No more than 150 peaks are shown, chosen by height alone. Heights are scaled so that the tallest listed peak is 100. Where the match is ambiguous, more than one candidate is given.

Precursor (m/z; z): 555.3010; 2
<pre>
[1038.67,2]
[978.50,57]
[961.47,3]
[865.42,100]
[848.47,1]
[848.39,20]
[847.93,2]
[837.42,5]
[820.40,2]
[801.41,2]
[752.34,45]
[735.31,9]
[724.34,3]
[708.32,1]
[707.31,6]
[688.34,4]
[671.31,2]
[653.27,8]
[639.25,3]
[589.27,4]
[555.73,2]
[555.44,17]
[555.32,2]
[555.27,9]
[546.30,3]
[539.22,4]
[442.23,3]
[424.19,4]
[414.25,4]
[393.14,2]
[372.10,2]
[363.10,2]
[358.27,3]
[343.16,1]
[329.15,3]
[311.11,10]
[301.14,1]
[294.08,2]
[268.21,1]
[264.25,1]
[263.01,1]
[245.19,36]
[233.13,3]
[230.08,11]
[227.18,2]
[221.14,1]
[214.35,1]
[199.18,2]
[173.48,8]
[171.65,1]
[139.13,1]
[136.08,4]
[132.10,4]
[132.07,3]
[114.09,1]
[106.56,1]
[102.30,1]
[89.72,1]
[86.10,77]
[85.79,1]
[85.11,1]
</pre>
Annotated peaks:
132.10 y1+ +L
245.19 y2+ +L
358.27 y3+ +I
311.11 b2+ +YM[+15.9949]
424.19 b3+ +I
539.22 b4+ +D
653.27 b5+ +N
752.34 b6+ +V
865.42 b7+ +I
978.50 b8+ +L
114.09 y1-H2O+
227.18 y2-H2O+
589.27 b5-CH4SO+
688.34 b6-CH4SO+
735.31 b6-NH3+
848.39 b7-NH3+
961.47 b8-NH3+
724.34 a6+
837.42 a7+
546.30 prec-H2O++
329.15 int. DNV
343.16 int. IDN
442.23 int. IDNV
86.10 immonium L/I
136.08 immonium Y
Candidate: YM[+15.9949]IDNVILL
Confidence: 99%
Mass error: +3.3 ppm | Share of listed intensity explained: 79% | Measured neutral mass: 1108.587 Da

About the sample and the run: The sample material stems from Homo sapiens. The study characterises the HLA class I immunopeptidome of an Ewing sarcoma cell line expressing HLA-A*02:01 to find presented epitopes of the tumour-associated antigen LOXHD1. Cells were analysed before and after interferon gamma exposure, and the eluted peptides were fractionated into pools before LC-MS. Recorded for this sample: run type: fraction series; strain: SK-N-MC expressing HLA-A*02:01; material: cells; health: Ewing sarcoma; treatment: untreated; extract: HLA class I peptides (bb7.2 immunoprecipitation); fraction: 3. Which protease was used? None; the peptides were measured undigested. The spectra were recorded on Orbitrap Fusion.